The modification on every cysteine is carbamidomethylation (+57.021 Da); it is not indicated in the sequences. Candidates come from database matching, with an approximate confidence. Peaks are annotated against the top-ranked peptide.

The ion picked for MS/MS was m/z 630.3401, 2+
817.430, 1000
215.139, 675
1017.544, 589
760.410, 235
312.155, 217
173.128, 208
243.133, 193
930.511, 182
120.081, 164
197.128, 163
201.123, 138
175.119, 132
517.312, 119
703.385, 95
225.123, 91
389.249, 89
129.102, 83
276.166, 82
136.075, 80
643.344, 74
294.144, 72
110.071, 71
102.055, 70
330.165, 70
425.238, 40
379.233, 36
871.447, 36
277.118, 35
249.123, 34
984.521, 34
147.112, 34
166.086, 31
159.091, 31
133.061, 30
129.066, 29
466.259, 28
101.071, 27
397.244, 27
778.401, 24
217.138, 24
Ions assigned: {"817.43": "y(7)", "215.14": "a(2)", "1017.54": "y(9)", "760.41": "y(6)", "312.16": "b(3)-H2O", "173.13": "int(SL-CO)", "243.13": "b(2)", "930.51": "y(8)", "201.12": "int(SL)", "175.12": "y(1)", "517.31": "y(4)", "703.39": "y(5)", "225.12": "b(2)-H2O", "389.25": "y(3)", "276.17": "y(2)", "330.17": "b(3)", "425.24": "b(4)-H2O", "984.52": "b(9)", "159.09": "imm W", "101.07": "imm Q"}
Call: E[+14.0157]VSLGGWQLTR
Estimated probability: 90%
Modifications: methylation on E1
Chemical formula: C56H90N16O17
Mass error: -1.1 ppm
Share of listed intensity explained: 79%
Cleavages seen: 9 of 10
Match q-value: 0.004
Stretches of unproven order: E1-V2

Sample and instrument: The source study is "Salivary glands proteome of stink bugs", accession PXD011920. Comparative proteomics of salivary glands from two phytophagous stink bugs, the invasive brown marmorated stink bug and the native southern green stink bug, to characterise salivary proteins potentially involved in plant-insect interactions. Salivary glands were dissected from mature females of each species and analysed by LC-MS/MS. Conditions of this sample: material: salivary glands (mature females); extract: soluble protein, trypsin digest. Cleaved with trypsin. Data were collected on Q Exactive Plus.